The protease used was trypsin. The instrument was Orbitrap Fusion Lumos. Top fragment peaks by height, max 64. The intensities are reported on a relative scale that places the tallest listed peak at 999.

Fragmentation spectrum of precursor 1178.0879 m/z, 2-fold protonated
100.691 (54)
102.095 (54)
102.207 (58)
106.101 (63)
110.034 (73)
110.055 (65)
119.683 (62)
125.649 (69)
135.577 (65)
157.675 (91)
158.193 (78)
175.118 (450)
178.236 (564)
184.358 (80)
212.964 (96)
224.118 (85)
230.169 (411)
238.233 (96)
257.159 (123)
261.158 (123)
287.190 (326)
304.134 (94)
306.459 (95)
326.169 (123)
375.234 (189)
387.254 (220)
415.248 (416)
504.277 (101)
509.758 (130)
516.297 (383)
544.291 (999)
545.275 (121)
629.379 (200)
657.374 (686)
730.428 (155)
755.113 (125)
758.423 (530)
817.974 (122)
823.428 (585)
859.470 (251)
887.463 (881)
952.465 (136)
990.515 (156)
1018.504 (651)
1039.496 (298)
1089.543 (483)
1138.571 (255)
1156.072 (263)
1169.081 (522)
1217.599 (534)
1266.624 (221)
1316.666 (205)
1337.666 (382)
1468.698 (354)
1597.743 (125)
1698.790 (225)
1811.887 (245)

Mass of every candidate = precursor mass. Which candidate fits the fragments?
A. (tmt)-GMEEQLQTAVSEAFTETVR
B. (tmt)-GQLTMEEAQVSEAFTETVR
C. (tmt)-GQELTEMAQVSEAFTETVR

C. Matched ions (b and y): 10 for A, 16 for B and 23 for C.

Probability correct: 99%
Explained peaks: 544.291 is b(3)+, 887.463 is b(6)+, 657.374 is b(4)+, 1018.504 is b(7)+, 823.428 is y(7)+, 1217.599 is b(9)+, 758.423 is b(5)+, 1169.081 is parent-H2O++, 1089.543 is b(8)+, 175.118 is y(1)+, 415.248 is b(2)+, 230.169 is cleaved tag, 516.297 is a(3)+, 1337.666 is y(12)+, 1468.698 is y(13)+, 287.190 is b(1)+, 1039.496 is y(9)+, 1138.571 is y(10)+, 859.470 is a(6)+, 1811.887 is y(16)+, 1698.790 is y(15)+, 1266.624 is y(11)+, 387.254 is a(2)+, 1316.666 is b(10)+, 629.379 is a(4)+, 375.234 is y(3)+, 990.515 is a(7)+, 730.428 is a(5)+, 952.465 is y(8)+, 1597.743 is y(14)+, 257.159 is y(2)-NH3+, 504.277 is y(4)+